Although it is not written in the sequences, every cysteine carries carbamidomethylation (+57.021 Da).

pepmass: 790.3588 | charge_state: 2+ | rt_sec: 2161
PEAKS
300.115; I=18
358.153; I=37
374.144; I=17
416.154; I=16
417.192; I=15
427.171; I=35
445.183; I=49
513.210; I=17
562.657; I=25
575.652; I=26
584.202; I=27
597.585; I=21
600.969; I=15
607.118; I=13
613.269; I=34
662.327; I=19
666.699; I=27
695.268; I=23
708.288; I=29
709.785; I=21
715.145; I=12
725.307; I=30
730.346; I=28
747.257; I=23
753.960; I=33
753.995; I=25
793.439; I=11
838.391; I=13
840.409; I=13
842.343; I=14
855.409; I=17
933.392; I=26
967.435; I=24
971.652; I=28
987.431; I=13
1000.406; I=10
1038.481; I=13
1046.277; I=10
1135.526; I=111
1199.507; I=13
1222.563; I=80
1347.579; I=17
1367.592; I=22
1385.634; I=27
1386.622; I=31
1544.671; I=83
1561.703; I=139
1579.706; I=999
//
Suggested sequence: GHYSPAEINDDFSK (prob. 0.99)
Chemical formula: C69H98N18O25
Theoretical neutral mass: 1578.6951 Da
Precursor mass error: +5.1 ppm
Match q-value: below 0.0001
Peak identities:
b3: 358.15
a4: 417.19
b4-H2O: 427.17
b4: 445.18
b6: 613.27
y6-NH3: 708.29
y6: 725.31
y7: 838.39
b8: 855.41
y8: 967.44
y9: 1038.48
y10: 1135.53
b11: 1199.51
y11: 1222.56
y12-H2O: 1367.59
y12: 1385.63
p: 1579.71

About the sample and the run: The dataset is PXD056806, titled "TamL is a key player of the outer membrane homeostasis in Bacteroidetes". The sample originates from Flavobacterium johnsoniae. Sample details: medium: CYE medium. Proteolysis was carried out with trypsin. The experiment used timsTOF Pro as its mass spectrometer.